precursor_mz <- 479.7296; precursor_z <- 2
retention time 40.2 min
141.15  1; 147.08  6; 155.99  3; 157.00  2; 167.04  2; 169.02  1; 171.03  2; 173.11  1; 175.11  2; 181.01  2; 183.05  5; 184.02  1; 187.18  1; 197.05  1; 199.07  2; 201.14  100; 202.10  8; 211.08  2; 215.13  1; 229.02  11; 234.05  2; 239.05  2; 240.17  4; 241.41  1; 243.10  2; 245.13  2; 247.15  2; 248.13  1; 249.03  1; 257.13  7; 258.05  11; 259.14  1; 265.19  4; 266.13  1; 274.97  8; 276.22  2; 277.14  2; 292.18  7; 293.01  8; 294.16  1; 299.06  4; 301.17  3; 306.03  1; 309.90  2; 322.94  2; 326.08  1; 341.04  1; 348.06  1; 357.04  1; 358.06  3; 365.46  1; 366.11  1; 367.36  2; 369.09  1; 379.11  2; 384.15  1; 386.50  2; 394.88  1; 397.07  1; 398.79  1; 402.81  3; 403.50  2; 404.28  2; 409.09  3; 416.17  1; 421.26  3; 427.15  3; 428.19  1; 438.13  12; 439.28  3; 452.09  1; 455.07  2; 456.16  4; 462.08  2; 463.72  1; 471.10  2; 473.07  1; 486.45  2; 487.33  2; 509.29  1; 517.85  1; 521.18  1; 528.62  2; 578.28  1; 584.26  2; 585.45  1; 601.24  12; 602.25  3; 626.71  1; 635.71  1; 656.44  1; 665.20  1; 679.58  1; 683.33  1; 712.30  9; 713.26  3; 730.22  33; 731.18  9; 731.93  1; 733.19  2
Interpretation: DIEYYQK
Confidence: 0.99
Modifications: none
Monoisotopic mass: 957.4444 Da
Mass error: +0.3 ppm
Matched intensity: 59%
Cleavages seen: 5 of 6
Protein's organism: Filifactor alocis
Order not fixed by the main ion series: D1-I2
Ion assignments:
147.08: y1
201.14: a2
211.08: b2-H2O
229.02: b2
257.13: y2-H2O
258.05: y2-NH3
274.97: y2
301.17: y4(2+)
358.06: b3
438.13: y3
439.28: y3 M+1
584.26: y4-NH3
601.24: y4
602.25: y4 M+1
712.30: y5-H2O
730.22: y5
731.18: y5 M+1

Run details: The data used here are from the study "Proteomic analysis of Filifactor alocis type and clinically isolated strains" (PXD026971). The origin of the sample is Filifactor alocis. Sample conditions: material: cells; medium: fastidious anaerobe agar; time: 3 days; extract: tryptic digest (PreOmics iST). The proteins had been digested by trypsin. The spectra come from Orbitrap Fusion, and fragmentation was by HCD. Low-resolution MS/MS; allow 0.5 m/z on fragment masses.